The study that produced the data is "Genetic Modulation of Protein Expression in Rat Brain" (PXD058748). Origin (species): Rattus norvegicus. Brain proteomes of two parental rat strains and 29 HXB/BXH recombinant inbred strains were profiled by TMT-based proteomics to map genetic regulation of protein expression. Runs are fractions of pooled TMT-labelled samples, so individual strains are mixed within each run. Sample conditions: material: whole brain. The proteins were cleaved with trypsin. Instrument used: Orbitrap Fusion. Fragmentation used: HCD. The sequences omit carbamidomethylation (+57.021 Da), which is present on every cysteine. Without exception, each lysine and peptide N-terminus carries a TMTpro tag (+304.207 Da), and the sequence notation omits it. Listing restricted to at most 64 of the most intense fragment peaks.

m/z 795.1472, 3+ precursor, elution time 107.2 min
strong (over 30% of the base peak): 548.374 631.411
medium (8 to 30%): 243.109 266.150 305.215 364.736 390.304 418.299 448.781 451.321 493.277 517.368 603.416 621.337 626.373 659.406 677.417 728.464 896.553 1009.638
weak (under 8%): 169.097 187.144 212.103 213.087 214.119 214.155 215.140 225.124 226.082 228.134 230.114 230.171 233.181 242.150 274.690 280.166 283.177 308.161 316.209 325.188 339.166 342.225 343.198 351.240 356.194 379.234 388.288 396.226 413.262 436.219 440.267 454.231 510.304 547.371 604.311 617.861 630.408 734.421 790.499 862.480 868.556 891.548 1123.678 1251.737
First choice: LVNPPALNQLQTLEPK
Match confidence: 0.99
Modified residues: only the fixed ones; Explained intensity: 82%; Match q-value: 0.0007; Protein: Acyl-coenzyme A thioesterase 8 (Acot8, Q8VHK0); Residues: 190-205; Taxon: Rattus norvegicus; Measured neutral mass: 2382.420 Da
Assigned peaks: 169.097 = internal PA; 187.144 = internal TL-CO; 212.103 = internal NP; 214.119 = internal VN; 214.155 = internal QL-CO; 215.140 = internal TL; 228.134 = internal LN; 230.114 = internal QT; 242.150 = internal QL; 243.109 = internal NQ; 266.150 = internal PPA; 274.690 = y2^2; 305.215 = intact tag; 325.188 = internal LQT-H2O; 343.198 = internal LQT; 356.194 = internal LNQ; 379.234 = internal PPAL; 390.304 = a1; 396.226 = internal PALN; 418.299 = b1; 451.321 = y1; 493.277 = internal PPALN; 510.304 = y6^2; 517.368 = b2; 548.374 = y2; 603.416 = a3; 621.337 = internal PPALNQ; 631.411 = b3; 659.406 = y3-H2O; 677.417 = y3; 728.464 = b4; 790.499 = y4; 868.556 = a6; 891.548 = y5; 896.553 = b6; 1009.638 = b7; 1123.678 = b8; 1251.737 = b9